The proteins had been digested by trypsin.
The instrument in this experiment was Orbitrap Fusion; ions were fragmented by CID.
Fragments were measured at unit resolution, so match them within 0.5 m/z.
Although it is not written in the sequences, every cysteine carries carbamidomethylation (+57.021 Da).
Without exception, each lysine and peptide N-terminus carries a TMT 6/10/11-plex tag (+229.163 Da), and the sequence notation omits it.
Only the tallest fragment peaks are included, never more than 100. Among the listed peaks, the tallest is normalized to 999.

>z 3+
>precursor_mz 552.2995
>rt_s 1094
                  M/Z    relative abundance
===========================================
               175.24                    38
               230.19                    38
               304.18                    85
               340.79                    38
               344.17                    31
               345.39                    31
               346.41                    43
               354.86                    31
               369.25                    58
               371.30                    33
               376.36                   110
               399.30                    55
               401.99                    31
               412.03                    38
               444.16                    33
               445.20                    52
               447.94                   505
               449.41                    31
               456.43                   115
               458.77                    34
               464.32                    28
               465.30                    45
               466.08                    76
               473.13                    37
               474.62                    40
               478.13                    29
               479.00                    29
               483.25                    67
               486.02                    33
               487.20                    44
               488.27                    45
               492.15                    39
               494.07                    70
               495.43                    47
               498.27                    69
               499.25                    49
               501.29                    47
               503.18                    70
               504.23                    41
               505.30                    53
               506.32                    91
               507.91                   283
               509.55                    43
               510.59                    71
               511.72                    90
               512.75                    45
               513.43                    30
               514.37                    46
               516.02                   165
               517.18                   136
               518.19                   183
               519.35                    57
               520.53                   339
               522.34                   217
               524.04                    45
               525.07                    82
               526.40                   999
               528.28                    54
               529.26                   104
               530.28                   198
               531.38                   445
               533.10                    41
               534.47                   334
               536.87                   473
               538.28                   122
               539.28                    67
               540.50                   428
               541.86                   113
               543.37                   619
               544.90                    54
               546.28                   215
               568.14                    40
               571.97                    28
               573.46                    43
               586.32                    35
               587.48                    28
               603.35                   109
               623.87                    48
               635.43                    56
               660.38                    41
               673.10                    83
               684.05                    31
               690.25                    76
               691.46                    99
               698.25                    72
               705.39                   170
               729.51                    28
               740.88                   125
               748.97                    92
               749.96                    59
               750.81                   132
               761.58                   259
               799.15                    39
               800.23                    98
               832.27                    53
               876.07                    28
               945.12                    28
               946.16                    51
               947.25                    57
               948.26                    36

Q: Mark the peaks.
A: 175.24: y1+ +R, 506.32: y4+ +PYA, 603.35: y5+ +P, 538.28: y10++, 447.94: b6++, 705.39: b11++, 740.88: b12++ +A, 529.26: y10-H2O++, 691.46: b4-NH3+, 761.58: y7+ or b5-H2O+, 546.28: precursor-H2O+++

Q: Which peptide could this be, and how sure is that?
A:
- RPPQADASPPYAR	99%